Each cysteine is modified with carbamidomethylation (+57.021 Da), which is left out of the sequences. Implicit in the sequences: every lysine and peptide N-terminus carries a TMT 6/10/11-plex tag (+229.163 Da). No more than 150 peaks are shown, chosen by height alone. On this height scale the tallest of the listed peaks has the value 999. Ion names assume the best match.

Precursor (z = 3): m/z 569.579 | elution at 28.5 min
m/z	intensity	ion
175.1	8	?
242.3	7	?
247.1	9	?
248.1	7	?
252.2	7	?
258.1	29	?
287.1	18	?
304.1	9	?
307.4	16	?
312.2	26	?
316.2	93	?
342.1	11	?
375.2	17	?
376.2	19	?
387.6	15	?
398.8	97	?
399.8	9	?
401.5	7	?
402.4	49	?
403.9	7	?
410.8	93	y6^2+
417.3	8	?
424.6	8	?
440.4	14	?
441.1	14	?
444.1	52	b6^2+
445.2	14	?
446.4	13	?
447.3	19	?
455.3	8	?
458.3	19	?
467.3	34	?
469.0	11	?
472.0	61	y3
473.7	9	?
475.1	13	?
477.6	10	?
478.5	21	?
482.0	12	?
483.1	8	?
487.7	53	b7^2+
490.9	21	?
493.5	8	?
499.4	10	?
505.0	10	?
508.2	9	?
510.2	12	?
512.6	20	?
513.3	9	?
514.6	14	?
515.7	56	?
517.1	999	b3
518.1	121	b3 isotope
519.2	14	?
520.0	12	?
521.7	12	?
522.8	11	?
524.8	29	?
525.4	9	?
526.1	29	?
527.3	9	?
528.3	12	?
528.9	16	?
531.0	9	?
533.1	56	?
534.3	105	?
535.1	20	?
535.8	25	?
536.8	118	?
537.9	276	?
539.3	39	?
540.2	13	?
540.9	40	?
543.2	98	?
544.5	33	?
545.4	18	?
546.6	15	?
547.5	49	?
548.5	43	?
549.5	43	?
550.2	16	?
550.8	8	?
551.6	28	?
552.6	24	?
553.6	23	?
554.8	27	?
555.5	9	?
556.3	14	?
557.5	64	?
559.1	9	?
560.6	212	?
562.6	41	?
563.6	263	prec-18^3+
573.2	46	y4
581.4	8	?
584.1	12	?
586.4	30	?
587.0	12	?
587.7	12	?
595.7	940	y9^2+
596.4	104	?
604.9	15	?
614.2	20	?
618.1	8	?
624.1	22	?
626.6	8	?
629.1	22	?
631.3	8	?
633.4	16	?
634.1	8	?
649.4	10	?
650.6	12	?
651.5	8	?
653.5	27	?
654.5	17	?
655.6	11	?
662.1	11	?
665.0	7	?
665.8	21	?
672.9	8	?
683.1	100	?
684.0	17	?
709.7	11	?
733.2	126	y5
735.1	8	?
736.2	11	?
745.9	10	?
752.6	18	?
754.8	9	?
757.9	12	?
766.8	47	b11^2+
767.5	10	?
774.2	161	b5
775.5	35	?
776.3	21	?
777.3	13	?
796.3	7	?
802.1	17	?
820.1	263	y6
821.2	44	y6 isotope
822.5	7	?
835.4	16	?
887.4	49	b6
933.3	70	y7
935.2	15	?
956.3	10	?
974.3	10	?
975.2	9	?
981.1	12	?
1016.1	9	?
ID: GDDPCLSCTCHR (99%)
PTMs: only the fixed ones
Intensity explained: 51%
Cleavages seen: 7 of 11
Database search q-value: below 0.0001
Neutral mass: 1705.715 Da

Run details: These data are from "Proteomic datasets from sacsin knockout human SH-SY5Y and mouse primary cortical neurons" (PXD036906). Sample organism: Mus musculus. Proteins were digested with trypsin. Peptide fragmentation: CID. Fragment m/z values are accurate only to about 0.5.